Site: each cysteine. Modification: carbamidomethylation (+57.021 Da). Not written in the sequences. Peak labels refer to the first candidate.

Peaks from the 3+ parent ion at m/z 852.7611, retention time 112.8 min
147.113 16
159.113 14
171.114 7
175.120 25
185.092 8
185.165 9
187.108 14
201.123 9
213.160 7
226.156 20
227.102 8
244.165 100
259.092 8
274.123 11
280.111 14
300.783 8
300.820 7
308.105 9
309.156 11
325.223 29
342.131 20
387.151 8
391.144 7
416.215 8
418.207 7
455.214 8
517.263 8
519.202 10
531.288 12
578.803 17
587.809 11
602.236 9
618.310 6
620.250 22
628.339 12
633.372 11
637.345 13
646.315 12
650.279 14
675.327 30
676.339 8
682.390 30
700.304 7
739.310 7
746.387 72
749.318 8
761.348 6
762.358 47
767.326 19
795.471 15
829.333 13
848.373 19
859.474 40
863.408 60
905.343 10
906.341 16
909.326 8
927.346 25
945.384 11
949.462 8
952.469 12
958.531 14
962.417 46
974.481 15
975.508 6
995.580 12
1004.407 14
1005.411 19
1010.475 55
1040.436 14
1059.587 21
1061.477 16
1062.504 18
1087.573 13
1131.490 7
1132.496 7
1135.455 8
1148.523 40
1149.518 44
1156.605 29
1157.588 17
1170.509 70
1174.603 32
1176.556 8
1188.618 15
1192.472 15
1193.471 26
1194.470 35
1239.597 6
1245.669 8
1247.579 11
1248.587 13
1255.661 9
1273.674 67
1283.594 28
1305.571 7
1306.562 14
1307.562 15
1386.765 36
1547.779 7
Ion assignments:
| m/z | ion |
|---|---|
| 147.113 | y1 |
| 244.165 | y2 |
| 416.215 | y4 |
| 517.263 | y5 |
| 618.310 | y6 |
| 675.327 | y7 |
| 762.358 | y8 |
| 863.408 | y9 |
| 1010.475 | y10 |
| 1170.509 | y11 |
| 1283.594 | y12 |
| 226.156 | b2 |
| 325.223 | b3 |
| 633.372 | b6 |
| 859.474 | b8 |
| 974.481 | b9 |
| 1087.573 | b10 |
| 1174.603 | b11 |
| 587.809 | b11(2+) |
| 1273.674 | b12 |
| 637.345 | b12(2+) |
| 1386.765 | b13 |
| 1156.605 | b11-18 |
| 1157.588 | b11-17 |
| 578.803 | b11-18(2+) |
| 1255.661 | b12-18 |
| 628.339 | b12-18(2+) |
| 1062.504 | b20-17(2+) |
| 1059.587 | a10 |
| 159.113 | SV-28 internal |
| 185.165 | VI-28 internal |
| 187.108 | SV internal |
| 201.123 | LS internal |
| 213.160 | VI internal |
| 227.102 | PE internal |
| 274.123 | IC internal |
| 280.111 | CF-28 internal |
| 308.105 | CF internal |
| 309.156 | PPN internal |
| 342.131 | PED internal |
| 455.214 | PEDL internal |
| 650.279 | PPNPED internal |
Peptide call: KPVPPNPEDLSVICFTSGTTGDPK
Confidence: secure
Other contenders: nothing close
Mods: only the fixed ones; Formula: C112H178N28O38S; Calculated monoisotopic mass: 2555.2578 Da; Error: +1.5 ppm; Cleavages seen: 18 of 23; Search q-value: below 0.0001; Species: Rattus norvegicus; Measured neutral mass: 2555.261 Da; Order not shown by the fragments: K1-P2, P4-N6, P7-E8, G21-D22

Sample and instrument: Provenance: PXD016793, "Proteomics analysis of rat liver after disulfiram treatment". Material from Rattus norvegicus was analysed. Sample conditions: strain: Sprague-Dawley; material: liver; treatment: disulfiram; dose: 100 mg/kg body weight; medium: standard diet; time: 12 weeks. Digestion of the proteins employed trypsin. The instrument in this experiment was Q Exactive; ions were fragmented by HCD.